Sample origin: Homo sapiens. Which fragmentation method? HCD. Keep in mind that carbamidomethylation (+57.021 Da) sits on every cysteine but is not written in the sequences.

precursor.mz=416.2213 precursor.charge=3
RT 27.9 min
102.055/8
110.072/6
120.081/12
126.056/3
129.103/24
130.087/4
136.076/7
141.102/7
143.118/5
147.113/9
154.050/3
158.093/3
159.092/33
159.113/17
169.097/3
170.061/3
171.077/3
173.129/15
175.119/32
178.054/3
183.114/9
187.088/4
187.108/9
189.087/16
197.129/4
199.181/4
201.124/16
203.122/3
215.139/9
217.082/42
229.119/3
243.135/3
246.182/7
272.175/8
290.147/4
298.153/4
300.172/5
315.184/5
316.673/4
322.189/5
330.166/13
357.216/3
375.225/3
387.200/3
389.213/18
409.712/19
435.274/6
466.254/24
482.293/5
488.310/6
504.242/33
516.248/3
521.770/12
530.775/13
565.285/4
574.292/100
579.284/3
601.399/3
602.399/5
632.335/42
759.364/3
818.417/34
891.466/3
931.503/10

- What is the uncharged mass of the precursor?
  That works out to 1245.642 Da: (m/z − 1.00728) × 3.

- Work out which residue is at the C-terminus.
  Residue: arginine (R).

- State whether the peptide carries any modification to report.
  No, none.

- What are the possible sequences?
  VSELWKDVDR
Confidence in the match: near certain

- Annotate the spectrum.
  102.06 -> immonium E | 158.09 -> y1-NH3 | 159.09 -> immonium W | 159.11 -> a2 | 169.10 -> b2-H2O | 175.12 -> y1 | 187.11 -> b2 | 189.09 -> int. SE-CO | 215.14 -> int. EL-CO | 217.08 -> int. SE | 243.14 -> int. EL | 272.18 -> int. LW-CO | 290.15 -> y2 | 300.17 -> int. LW | 315.18 -> int. WK | 316.67 -> y5(2+) | 330.17 -> int. SEL | 389.21 -> y3 | 409.71 -> y6(2+) | 466.25 -> y7(2+) | 504.24 -> y4 | 516.25 -> int. SELW | 521.77 -> y8-H2O(2+) | 530.78 -> y8(2+) | 565.29 -> y9-H2O(2+) | 574.29 -> y9(2+) | 632.34 -> y5 | 818.42 -> y6 | 931.50 -> y7

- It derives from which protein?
  Myosin-9 (MYH9, P35579), residues 608 to 617.

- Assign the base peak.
  m/z 574.292: y9(2+), the last 9 residues (SELWKDVDR), charge 2+.

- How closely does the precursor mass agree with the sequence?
  The deviation from the calculated m/z of 416.2191 is +5.4 ppm.